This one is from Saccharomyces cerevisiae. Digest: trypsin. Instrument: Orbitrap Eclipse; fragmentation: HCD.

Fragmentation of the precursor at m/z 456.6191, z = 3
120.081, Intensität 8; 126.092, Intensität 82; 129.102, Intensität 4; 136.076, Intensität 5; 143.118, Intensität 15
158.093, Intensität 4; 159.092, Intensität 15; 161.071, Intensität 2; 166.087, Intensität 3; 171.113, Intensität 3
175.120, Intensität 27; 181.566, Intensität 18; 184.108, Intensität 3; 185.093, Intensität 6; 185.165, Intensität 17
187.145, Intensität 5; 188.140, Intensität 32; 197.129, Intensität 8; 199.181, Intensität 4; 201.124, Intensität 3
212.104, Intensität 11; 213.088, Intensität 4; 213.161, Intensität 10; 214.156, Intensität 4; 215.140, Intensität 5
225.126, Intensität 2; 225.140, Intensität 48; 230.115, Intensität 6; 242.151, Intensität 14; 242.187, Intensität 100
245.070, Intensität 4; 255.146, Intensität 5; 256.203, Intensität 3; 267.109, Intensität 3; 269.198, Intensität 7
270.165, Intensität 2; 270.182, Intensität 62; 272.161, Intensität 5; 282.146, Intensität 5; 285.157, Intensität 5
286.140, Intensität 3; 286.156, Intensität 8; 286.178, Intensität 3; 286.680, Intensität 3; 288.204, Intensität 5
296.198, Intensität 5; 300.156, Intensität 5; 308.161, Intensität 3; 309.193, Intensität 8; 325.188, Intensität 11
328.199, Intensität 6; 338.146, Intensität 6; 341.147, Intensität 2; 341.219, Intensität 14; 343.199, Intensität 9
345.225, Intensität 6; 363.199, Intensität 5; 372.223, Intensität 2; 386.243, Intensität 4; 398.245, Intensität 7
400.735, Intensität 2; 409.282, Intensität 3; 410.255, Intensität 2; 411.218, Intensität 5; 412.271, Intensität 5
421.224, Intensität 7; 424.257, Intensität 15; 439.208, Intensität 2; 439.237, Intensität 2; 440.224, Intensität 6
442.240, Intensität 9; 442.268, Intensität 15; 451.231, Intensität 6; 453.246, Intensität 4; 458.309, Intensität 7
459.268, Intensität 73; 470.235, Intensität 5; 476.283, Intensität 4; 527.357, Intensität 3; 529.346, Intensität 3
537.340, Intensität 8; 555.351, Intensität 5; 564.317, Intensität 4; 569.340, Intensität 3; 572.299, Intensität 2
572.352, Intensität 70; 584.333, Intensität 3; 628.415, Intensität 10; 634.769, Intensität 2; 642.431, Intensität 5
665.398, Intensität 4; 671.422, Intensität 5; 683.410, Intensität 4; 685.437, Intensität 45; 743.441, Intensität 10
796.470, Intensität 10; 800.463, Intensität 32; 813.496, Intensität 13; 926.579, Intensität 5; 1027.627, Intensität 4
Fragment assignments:
126.09  Imm-K(ac)-NH3
459.27  y(3)+
572.35  y(4)+
685.44  y(5)+
175.12  y(1)+
185.17  a(2)+
143.12  Imm-K(ac)
442.27  b(4)+
424.26  b(4)-H2O+
341.22  b(3)+
813.50  y(6)+
325.19  internal LQT-H2O
796.47  y(6)-NH3+
213.16  b(2)+
343.20  internal LQT
442.24  y(3)-NH3+
537.34  b(5)-H2O+
345.23  y(2)+
328.20  y(2)-NH3+
926.58  y(7)+
555.35  b(5)+
158.09  y(1)-NH3+
1027.63  y(8)+
665.40  b(6)-H2O+
683.41  b(6)+
286.68  y(4)++
527.36  a(5)+
569.34  y(9)-H2O++
Putative IDs: {"VLQTLQIINK[+42.0106]R": "high"}
Mods: acetylation on K10
Formula: C61H110N18O17
Monoisotopic mass: 1366.8296 Da
Mass error: +4.3 ppm
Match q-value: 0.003
Source protein: Eukaryotic translation initiation factor 5B (FUN12, P39730)